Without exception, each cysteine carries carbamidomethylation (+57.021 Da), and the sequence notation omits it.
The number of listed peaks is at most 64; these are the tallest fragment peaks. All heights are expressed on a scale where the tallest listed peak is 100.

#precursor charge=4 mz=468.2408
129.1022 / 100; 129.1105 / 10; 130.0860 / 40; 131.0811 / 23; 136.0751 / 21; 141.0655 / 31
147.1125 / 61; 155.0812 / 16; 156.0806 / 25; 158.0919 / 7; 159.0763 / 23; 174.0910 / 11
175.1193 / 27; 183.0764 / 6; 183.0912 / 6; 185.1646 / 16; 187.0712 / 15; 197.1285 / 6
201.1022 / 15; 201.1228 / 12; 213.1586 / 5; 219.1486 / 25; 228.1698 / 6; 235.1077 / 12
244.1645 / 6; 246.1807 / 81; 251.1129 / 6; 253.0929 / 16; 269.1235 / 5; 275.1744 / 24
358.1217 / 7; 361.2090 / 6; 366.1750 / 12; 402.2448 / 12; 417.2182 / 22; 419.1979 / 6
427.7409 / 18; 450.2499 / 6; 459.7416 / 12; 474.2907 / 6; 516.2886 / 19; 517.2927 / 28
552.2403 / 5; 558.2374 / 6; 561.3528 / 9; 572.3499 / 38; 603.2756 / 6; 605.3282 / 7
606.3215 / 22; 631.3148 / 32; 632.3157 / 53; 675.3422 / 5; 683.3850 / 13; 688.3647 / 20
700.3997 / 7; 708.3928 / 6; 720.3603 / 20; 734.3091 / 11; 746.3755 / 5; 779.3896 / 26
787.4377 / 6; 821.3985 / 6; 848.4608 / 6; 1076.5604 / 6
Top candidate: GTQAGEIHDLKDMLDVK (confidence 99%)
Precursor error: +2.1 ppm; Cleavages seen: 9 of 16; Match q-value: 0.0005; From protein: ELKS/Rab6-interacting/CAST family member 1 (Erc1, Q99MI1); Position in protein: 553-569; Species: Mus musculus; Measured neutral mass: 1868.934 Da
Fragment matches: y1 147.1125; y2 246.1807; y3 361.2090; y4 474.2907; y5 605.3282; y6 720.3603; y7 848.4608; y9 1076.5604; b2 159.0763; y1-H2O 129.1022; y1-NH3 130.0860; y2-H2O 228.1698; b2-H2O 141.0655; b3-H2O 269.1235; b14-H2O(2+) 746.3755; a2 131.0811; internal IHD 366.1750

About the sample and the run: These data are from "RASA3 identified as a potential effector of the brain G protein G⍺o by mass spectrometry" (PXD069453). The material is from Mus musculus. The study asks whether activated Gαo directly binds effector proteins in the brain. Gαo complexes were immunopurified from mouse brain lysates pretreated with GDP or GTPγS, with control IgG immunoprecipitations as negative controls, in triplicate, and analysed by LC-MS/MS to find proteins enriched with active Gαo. Conditions of this sample: material: whole brain lysate immunoprecipitate; treatment: anti-Gαo IP, GTPγS; dose: 100 µM nucleotide; extract: gel plug in-gel tryptic digest. Cleavage enzyme: trypsin. Spectrometer: Q Exactive Plus.